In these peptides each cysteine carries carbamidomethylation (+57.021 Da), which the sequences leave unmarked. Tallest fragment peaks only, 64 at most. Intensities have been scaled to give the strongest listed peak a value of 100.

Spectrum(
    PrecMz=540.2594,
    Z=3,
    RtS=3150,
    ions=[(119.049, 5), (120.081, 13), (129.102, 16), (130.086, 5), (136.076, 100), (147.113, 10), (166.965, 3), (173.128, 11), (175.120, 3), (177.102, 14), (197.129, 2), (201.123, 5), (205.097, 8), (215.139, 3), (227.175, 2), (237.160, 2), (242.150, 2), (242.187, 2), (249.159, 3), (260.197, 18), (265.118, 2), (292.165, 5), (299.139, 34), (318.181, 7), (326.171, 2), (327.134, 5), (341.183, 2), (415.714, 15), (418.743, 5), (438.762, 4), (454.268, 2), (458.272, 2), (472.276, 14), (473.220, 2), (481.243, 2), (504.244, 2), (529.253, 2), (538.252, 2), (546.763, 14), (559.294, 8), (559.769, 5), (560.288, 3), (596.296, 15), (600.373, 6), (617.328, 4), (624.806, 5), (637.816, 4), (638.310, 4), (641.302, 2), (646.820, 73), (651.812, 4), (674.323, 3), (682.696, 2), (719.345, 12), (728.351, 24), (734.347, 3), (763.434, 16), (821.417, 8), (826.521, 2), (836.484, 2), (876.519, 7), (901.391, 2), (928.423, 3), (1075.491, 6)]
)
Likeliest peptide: YYTVFDRDNNRVG
Probability: 0.99
Monoisotopic mass: 1617.7536 Da | Matched intensity: 62% | Bonds covered: 7 of 12 | Organism: Homo sapiens | Order not fixed by the main ion series: R7-D8, N9-G13
Matched peaks: 120.08 imm. F, 136.08 imm. Y, 173.13 int(TV-CO), 201.12 int(TV), 265.12 int(YT), 299.14 a_2, 327.13 b_2, 415.71 y_7++, 538.25 y_9-NH3++, 546.76 y_9++, 559.29 y_5, 596.30 y_10++, 637.82 y_11-H2O++, 638.31 y_11-NH3++, 646.82 y_11++, 674.32 b_5, 719.35 y_12-H2O++, 728.35 y_12++, 928.42 b_7-NH3, 1075.49 y_9-NH3

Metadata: The sample is from Homo sapiens. Conditions of this sample: material: lung tissue; clinical group: adjacent non-malignant lung tissue; method: nanoLC-MS/MS, Q Exactive Plus, data-dependent, label-free. MS/MS fragmentation: HCD.